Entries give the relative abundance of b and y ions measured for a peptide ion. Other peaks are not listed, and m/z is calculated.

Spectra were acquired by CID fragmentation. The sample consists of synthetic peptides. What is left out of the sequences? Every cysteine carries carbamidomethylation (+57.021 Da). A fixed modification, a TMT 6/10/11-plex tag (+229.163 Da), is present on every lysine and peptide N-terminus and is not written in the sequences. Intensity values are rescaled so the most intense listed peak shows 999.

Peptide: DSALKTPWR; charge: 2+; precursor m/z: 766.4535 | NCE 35
345.197 | 90 b1
432.229 | 30 b2
458.251 | 90 y3
458.782 | 10 y5 2+
487.308 | 30 b5 2+
503.266 | 40 b3
515.324 | 30 y6 2+
537.832 | 40 b6 2+
550.843 | 20 y7 2+
559.299 | 50 y4
586.358 | 20 b7 2+
594.359 | 999 y8 2+
616.350 | 40 b4
679.398 | 100 b8 2+
916.557 | 70 y5
973.608 | 40 b5
1029.641 | 60 y6
1074.656 | 50 b6
1100.678 | 40 y7
1187.710 | 100 y8
1357.788 | 90 b8

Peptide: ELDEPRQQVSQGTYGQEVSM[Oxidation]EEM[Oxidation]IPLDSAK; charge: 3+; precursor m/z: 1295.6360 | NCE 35
534.345 | 500 y3
587.324 | 749 b3
649.372 | 50 y4
716.366 | 300 b4
849.436 | 50 b13 2+
859.509 | 999 y6
930.968 | 50 b14 2+
972.593 | 100 y7
1023.508 | 100 b16 2+
1088.029 | 300 b17 2+
1119.628 | 100 y8
1137.564 | 350 b18 2+
1181.080 | 200 b19 2+
1225.637 | 150 b8
1248.671 | 350 y9
1254.597 | 300 b20 2+
1319.119 | 200 b21 2+
1324.706 | 100 b9
1377.713 | 50 y10
1383.640 | 200 b22 2+
1457.158 | 300 b23 2+
1458.694 | 100 y24 2+
1513.700 | 799 b24 2+
1524.749 | 50 y11
1539.797 | 100 b11
1585.271 | 749 y26 2+
1611.781 | 150 y12
1618.768 | 250 b26 2+
1649.792 | 599 y27 2+
1676.281 | 849 b27 2+
1697.866 | 50 b13
1710.849 | 100 y13
1755.316 | 50 b29 2+
1763.848 | 50 y29 2+
1860.929 | 50 b14

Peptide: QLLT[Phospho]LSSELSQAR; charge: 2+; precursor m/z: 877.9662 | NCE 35
358.229 | 240 b1
374.215 | 30 y3
461.247 | 100 y4
471.313 | 280 b2
574.331 | 280 y5
584.397 | 340 b3
586.271 | 20 y10 2+
642.813 | 20 y11 2+
699.355 | 30 y12 2+
703.373 | 90 y6
765.411 | 90 b4
790.405 | 230 y7
965.527 | 60 b6
990.521 | 999 y9
1052.559 | 10 b7
1171.535 | 100 y10
1181.602 | 70 b8
1284.620 | 80 y11
1294.686 | 90 b9
1381.718 | 10 b10
1397.704 | 100 y12
1509.776 | 10 b11
1580.813 | 60 b12

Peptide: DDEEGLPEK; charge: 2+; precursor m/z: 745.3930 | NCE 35
345.197 | 130 b1
376.276 | 300 y1
460.224 | 450 b2
505.318 | 30 y2
589.267 | 180 b3
602.371 | 999 y3
715.455 | 80 y4
718.309 | 290 b4
772.477 | 320 y5
775.331 | 290 b5
888.415 | 669 b6
901.519 | 130 y6
985.468 | 20 b7
1030.562 | 280 y7
1114.510 | 160 b8
1145.589 | 120 y8

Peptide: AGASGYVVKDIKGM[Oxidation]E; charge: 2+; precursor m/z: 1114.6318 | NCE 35
358.229 | 30 b2
429.266 | 50 b3
516.298 | 60 b4
573.319 | 60 b5
646.392 | 60 b9 2+
647.876 | 20 y7 2+
697.410 | 20 y8 2+
703.906 | 240 b10 2+
709.375 | 90 y4
736.383 | 180 b6
746.944 | 20 y9 2+
760.448 | 100 b11 2+
822.459 | 310 y5
828.476 | 30 y10 2+
835.451 | 210 b7
856.987 | 30 y11 2+
900.503 | 40 y12 2+
934.520 | 190 b8
936.021 | 120 y13 2+
937.486 | 90 y6
939.077 | 999 b12 2+
964.532 | 40 y14 2+
967.588 | 150 b13 2+
1041.105 | 110 b14 2+
1291.777 | 160 b9
1294.744 | 80 y7
1393.812 | 70 y8
1406.804 | 869 b10
1492.881 | 50 y9
1519.888 | 110 b11
1655.944 | 10 y10
1712.966 | 30 y11
1799.998 | 20 y12
1928.056 | 20 y14

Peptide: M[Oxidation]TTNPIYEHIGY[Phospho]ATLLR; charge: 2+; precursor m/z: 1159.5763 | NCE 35
377.206 | 140 b1
401.287 | 20 y3
478.253 | 10 b2
493.757 | 30 y8 2+
502.335 | 90 y4
573.372 | 140 y5
579.301 | 100 b3
626.808 | 20 y10 2+
693.344 | 529 b4
708.340 | 80 y11 2+
723.368 | 20 b10 2+
751.879 | 70 b11 2+
764.882 | 50 y12 2+
790.397 | 90 b5
813.408 | 20 y13 2+
816.402 | 110 y6
870.429 | 120 y14 2+
873.423 | 739 y7
903.481 | 390 b6
908.913 | 90 b13 2+
959.436 | 110 b14 2+
971.477 | 170 y16 2+
986.507 | 340 y8
1015.978 | 180 b15 2+
1066.544 | 500 b7
1072.521 | 250 b16 2+
1123.566 | 999 y9
1195.587 | 440 b8
1252.609 | 140 y10
1332.646 | 270 b9
1415.672 | 669 y11
1445.730 | 340 b10
1528.756 | 180 y12
1625.809 | 849 y13
1739.852 | 190 y14
1745.781 | 70 b12
1816.818 | 100 b13
1840.899 | 90 y15
1941.947 | 120 y16

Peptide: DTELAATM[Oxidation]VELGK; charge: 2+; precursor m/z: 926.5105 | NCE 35
345.197 | 260 b1
376.276 | 210 y1
433.297 | 519 y2
446.245 | 130 b2
546.381 | 619 y3
547.310 | 290 y8 2+
575.287 | 779 b3
675.424 | 470 y4
688.371 | 739 b4
759.409 | 999 b5
774.492 | 380 y5
830.446 | 879 b6
931.493 | 250 b7
1022.575 | 370 y7
1078.529 | 150 b8
1093.612 | 420 y8
1164.650 | 350 y9
1177.597 | 230 b9
1277.734 | 250 y10
1306.640 | 300 b10
1406.776 | 70 y11
1419.724 | 200 b11
1476.745 | 80 b12
1507.824 | 160 y12

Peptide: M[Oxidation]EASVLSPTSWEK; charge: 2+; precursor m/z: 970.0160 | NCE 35
376.276 | 260 y1
377.206 | 70 b1
505.318 | 180 y2
506.248 | 120 b2
577.285 | 110 b3
664.317 | 150 b4
681.877 | 90 y10 2+
691.398 | 160 y3
717.396 | 20 y11 2+
763.386 | 330 b5
778.430 | 170 y4
876.470 | 609 b6
879.477 | 60 y5
976.530 | 769 y6
1063.562 | 999 y7
1161.602 | 50 b9
1176.646 | 699 y8
1248.634 | 30 b10
1275.715 | 210 y9
1362.747 | 270 y10
1433.784 | 240 y11
1434.714 | 150 b11
1562.826 | 120 y12
1563.756 | 230 b12

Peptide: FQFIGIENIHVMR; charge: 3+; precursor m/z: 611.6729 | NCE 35
175.119 | 30 y1
271.647 | 160 y4 2+
306.159 | 210 y2
328.189 | 70 y5 2+
377.239 | 50 b1
385.211 | 130 y6 2+
405.228 | 380 y3
449.732 | 120 y7 2+
505.297 | 260 b2
506.274 | 180 y8 2+
534.785 | 230 y9 2+
542.287 | 999 y4
591.327 | 140 y10 2+
652.366 | 729 b3
655.371 | 220 y5
714.896 | 549 b10 2+
764.430 | 410 b11 2+
765.450 | 619 b4
769.414 | 509 y6
822.471 | 899 b5
829.950 | 240 b12 2+
898.456 | 450 y7
935.555 | 290 b6
1011.540 | 40 y8
1064.598 | 130 b7
1068.562 | 260 y9
1178.641 | 140 b8
1181.646 | 10 y10
1291.725 | 90 b9

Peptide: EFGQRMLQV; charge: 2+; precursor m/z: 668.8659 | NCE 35
246.145 | 30 y2
359.213 | 380 b1
416.229 | 40 y7 2+
424.235 | 380 b5 2+
489.755 | 170 b6 2+
490.269 | 80 y4
506.281 | 190 b2
546.297 | 340 b7 2+
563.303 | 130 b3
610.326 | 999 b8 2+
646.370 | 230 y5
691.361 | 140 b4
774.429 | 40 y6
831.451 | 320 y7
847.462 | 60 b5
978.503 | 549 b6
1091.587 | 110 b7